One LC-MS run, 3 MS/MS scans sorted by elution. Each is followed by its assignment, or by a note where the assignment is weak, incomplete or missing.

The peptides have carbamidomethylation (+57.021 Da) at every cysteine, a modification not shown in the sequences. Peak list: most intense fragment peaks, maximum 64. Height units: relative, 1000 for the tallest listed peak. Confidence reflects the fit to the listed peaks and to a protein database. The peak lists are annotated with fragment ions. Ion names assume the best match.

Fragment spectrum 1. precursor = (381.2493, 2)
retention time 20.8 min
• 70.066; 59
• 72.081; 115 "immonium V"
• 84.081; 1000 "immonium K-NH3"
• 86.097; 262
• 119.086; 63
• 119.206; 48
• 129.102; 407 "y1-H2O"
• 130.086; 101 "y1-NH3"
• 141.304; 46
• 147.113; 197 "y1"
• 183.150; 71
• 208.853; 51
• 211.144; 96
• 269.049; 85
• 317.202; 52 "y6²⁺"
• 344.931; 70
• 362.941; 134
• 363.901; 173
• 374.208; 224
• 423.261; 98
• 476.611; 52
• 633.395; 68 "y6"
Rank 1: KTTVKGK, 45%

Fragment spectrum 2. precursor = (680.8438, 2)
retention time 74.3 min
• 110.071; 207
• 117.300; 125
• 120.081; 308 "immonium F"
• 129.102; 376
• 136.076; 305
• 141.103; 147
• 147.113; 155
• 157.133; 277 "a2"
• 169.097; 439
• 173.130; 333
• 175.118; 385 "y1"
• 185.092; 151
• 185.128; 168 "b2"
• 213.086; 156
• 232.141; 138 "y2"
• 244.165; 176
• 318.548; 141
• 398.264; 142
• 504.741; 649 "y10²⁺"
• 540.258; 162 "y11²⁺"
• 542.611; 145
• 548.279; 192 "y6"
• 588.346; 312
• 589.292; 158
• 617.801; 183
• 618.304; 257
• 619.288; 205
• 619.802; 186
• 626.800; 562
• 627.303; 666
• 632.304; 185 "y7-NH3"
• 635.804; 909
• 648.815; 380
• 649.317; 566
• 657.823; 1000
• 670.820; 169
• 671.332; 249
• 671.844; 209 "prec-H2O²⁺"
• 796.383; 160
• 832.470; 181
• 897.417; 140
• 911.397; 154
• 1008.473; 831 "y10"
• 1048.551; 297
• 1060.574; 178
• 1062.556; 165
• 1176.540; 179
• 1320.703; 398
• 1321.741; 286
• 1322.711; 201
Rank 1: ALPAPDFTASSAGR, 95%

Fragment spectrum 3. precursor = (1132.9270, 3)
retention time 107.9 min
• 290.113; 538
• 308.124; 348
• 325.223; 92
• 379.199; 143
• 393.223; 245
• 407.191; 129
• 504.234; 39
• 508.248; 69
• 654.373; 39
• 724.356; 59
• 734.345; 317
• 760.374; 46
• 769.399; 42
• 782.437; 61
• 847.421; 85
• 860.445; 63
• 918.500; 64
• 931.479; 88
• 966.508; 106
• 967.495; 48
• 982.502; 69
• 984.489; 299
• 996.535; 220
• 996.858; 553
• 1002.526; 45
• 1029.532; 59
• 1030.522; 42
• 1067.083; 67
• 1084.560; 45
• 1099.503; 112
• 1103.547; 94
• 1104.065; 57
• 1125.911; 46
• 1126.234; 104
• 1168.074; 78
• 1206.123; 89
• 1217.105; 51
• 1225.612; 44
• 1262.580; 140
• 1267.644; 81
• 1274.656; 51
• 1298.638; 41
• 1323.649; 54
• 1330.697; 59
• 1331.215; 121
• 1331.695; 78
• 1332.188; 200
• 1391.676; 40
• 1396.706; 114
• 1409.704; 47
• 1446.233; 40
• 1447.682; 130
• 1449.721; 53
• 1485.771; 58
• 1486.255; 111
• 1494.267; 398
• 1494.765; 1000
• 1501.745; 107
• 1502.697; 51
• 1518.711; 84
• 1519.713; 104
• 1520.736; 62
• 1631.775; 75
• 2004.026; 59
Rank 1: none found

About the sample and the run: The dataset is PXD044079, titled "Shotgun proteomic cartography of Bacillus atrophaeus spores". The biological material was derived from Bacillus atrophaeus ATCC 9372. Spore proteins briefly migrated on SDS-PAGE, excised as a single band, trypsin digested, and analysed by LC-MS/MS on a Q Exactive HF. The proteins underwent trypsin digestion. Measured on Q Exactive HF.